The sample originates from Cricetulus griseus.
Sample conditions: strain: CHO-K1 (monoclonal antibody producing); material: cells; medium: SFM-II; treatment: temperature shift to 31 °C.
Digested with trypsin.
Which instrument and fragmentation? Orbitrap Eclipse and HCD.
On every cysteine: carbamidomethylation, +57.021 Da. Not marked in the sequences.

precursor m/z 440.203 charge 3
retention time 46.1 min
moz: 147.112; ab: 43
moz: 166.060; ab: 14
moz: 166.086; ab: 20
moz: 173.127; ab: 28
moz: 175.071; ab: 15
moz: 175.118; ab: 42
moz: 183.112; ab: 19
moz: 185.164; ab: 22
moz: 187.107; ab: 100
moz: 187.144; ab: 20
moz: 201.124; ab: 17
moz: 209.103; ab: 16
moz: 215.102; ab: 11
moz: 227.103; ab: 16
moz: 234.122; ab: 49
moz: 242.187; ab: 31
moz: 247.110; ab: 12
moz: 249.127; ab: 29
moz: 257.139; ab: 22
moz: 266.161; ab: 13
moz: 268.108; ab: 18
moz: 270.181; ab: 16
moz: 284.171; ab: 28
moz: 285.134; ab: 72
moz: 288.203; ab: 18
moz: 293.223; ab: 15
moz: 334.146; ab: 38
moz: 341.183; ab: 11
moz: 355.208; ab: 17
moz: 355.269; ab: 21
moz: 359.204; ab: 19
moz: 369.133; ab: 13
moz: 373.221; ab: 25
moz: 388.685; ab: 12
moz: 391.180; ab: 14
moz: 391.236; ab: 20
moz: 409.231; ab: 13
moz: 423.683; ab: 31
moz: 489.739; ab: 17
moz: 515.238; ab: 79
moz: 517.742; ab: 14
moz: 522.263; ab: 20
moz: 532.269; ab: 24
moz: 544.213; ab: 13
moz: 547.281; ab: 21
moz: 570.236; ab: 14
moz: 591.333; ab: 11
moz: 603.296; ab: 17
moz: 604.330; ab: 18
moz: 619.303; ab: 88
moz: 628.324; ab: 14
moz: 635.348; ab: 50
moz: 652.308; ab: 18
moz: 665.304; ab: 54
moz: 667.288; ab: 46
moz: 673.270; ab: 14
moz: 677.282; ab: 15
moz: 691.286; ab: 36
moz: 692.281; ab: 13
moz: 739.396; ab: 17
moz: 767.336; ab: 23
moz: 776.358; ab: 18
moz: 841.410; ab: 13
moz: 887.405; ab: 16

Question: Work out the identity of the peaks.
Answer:
y1 +K 147.112
y2 +H 284.171
y3 +A 355.208
y4 +C 515.238
y5 +L 628.324
y8 +GDS 887.405
y9(2+) +F 517.742
y10(3+) +H 391.180
b2 +FH 285.134
b6 691.286
y2-H2O 266.161
b6-H2O 673.270
a2 257.139
int. CAH 369.133

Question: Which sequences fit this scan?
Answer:
1) FHFGDSLCAHK (prob. 0.99)